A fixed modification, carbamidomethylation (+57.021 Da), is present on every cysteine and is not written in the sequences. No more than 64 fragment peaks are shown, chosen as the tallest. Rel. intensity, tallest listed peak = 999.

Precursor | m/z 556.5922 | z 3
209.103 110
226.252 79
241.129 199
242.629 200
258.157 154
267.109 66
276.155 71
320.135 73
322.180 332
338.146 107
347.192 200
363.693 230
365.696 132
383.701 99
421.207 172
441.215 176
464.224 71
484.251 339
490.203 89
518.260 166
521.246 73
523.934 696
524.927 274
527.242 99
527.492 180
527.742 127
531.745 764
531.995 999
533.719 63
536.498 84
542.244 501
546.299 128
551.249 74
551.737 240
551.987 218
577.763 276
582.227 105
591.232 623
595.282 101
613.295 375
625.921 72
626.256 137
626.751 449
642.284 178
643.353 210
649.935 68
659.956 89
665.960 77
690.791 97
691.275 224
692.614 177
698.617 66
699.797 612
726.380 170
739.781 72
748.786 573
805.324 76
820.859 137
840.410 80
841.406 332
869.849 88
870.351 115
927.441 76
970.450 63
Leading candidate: KADVLS[+79.9663]EDSPGEGRK
Confidence: 40%
Lower-ranked matches: KADVLSEDS[+79.9663]PGEGRK (confidence 20%); none of these (confidence 40%)
The fragments leave the site open.
Neutral mass: 1666.755 Da
Assignments, taking the likeliest candidate: y6++ 322.18, y7++ 365.70, b9-H3PO4++ 464.22, parent-H3PO4+++ 523.93, y5 546.30, y6 643.35, b8-H3PO4 840.41, b9-H3PO4 927.44

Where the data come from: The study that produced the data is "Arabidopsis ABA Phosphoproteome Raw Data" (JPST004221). The sample under study is from Arabidopsis thaliana. The sample: strain: Col-0; genotype: wild type; material: shoot; treatment: abscisic acid (ABA); dose: 50 µM; time: 90 min; extract: phosphopeptide enrichment (HAMMOC). Proteins were cut into peptides with trypsin. Peptides were fragmented with HCD and the spectra were recorded on Q Exactive.